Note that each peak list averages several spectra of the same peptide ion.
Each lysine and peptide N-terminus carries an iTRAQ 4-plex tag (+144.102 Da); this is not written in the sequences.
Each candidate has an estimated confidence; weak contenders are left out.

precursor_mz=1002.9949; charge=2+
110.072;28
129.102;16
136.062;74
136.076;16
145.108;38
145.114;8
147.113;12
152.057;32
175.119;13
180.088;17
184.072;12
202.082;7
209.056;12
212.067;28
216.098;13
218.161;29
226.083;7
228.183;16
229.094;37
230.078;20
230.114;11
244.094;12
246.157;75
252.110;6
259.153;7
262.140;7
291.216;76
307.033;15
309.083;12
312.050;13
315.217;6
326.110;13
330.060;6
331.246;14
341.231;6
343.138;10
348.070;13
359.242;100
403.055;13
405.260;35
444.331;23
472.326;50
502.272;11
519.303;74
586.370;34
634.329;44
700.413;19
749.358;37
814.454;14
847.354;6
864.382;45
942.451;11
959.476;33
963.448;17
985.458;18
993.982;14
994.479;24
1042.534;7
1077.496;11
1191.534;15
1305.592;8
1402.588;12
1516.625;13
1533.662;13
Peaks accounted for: y1 291.216; y2 405.260; y3 519.303; y4 634.329; y5 749.358; y6 864.382; y7 963.448; y8 1077.496; y9 1191.534; y10 1305.592; y12 1533.662; b1 246.157; b2 359.242; b3 472.326; b4 586.370; b5 700.413; b6 814.454; b8 1042.534; y3-17 502.272; y6-17 847.354; y11-17 1402.588; y12-17 1516.625; b2-18 341.231; a1 218.161; a2 331.246; a3 444.331; p-18^2+ 993.982; p-17^2+ 994.479; int(DN-28) 202.082; int(NN) 229.094; int(DN) 230.078; int(NNN) 343.138; tag ion 145.108
Leading candidate: TIINNNNNVDDDNNK, probability 99%
Modified residues: only the fixed ones; Explained intensity: 65%; Residues whose order the peaks leave open: none

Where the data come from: Sampled organism(s): Plasmodium falciparum. The data were collected using HCD fragmentation.